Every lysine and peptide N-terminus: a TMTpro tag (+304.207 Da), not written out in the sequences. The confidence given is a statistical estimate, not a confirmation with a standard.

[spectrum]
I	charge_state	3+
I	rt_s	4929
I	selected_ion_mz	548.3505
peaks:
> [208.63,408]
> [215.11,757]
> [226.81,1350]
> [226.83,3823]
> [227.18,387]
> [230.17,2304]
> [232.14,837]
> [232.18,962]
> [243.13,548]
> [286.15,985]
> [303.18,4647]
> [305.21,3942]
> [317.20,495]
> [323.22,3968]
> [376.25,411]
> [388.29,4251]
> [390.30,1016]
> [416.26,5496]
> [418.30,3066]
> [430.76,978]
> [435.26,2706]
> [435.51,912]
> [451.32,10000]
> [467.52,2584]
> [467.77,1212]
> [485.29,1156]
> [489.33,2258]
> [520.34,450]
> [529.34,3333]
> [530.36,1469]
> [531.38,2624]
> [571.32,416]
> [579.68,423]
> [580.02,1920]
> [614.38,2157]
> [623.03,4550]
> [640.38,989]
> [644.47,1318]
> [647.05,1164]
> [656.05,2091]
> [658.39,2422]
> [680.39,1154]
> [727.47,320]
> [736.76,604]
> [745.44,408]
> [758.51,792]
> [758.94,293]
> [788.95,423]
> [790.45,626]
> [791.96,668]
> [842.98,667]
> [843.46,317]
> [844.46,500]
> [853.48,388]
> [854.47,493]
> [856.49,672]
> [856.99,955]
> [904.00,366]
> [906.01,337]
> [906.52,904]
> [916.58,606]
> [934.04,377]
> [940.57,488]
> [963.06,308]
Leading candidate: ILLNTGLYK, 75%; ILINTGLYK, 25%
The sequence fits with Ile and with Leu.
Assignments, assuming the first:
| m/z | ion |
|---|---|
| 305.21 | intact tag |
| 390.30 | a1 |
| 418.30 | b1 |
| 451.32 | y1 |
| 531.38 | b2 |
| 614.38 | y2 |
| 644.47 | b3 |
| 727.47 | y3 |
| 758.51 | b4 |
| 916.58 | b6 |

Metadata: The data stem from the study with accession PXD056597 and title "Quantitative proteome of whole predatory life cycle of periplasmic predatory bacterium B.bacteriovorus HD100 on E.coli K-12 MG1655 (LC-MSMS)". The sample was sourced from Bdellovibrio bacteriovorus HD100. Sample conditions: strain: HD100 and K-12 MG1655; material: cell pellet; genotype: wild type; medium: Ca/HEPES buffer. enzyme=trypsin. The instrument was Orbitrap Fusion Lumos.